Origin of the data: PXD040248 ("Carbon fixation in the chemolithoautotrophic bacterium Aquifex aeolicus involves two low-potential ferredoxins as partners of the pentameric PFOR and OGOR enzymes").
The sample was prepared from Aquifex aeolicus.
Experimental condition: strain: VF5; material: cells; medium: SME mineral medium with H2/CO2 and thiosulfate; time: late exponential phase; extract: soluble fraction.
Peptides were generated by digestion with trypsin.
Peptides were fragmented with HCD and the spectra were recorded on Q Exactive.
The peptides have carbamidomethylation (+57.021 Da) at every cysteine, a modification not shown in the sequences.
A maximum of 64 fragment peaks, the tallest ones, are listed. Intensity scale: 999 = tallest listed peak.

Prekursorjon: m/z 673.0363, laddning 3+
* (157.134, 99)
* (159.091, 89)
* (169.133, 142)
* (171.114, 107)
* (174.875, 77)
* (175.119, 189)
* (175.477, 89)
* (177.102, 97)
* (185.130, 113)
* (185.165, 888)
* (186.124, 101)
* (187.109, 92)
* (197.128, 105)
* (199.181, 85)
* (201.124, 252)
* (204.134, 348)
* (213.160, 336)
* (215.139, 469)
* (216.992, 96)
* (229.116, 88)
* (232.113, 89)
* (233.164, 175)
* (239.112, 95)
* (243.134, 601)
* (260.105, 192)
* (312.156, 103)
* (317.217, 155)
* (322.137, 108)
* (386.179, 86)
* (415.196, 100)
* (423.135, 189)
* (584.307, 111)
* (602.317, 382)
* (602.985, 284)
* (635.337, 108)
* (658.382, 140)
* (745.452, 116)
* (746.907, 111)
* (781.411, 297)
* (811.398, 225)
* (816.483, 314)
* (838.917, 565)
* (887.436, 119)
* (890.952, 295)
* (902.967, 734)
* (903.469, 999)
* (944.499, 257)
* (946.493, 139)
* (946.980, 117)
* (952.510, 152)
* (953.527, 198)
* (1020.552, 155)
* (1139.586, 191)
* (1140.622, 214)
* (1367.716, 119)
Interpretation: IVKDMDELEKAVESLLGK
Conf.: 99%
Modified residues: none; Backbone bonds with an ion: 9 of 17; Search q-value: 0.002; Source protein: Succinate--CoA ligase [ADP-forming] subunit beta (sucC, O67546); Protein positions: 62-79; Observed mass: 2016.087 Da; Stretches of unproven order: M5-D6, E7-K10, V12-L15, G17-K18
Peak labels:
* 185.165 = a2
* 186.124 = y2-H2O
* 187.109 = y2-NH3
* 204.134 = y2
* 213.160 = b2
* 317.217 = y3
* 602.317 = y16³⁺
* 635.337 = y17³⁺
* 658.382 = y12²⁺
* 745.452 = y7
* 781.411 = y14²⁺
* 816.483 = y8
* 838.917 = y15²⁺
* 902.967 = y16²⁺
* 903.469 = y16²⁺ 13C
* 952.510 = y17²⁺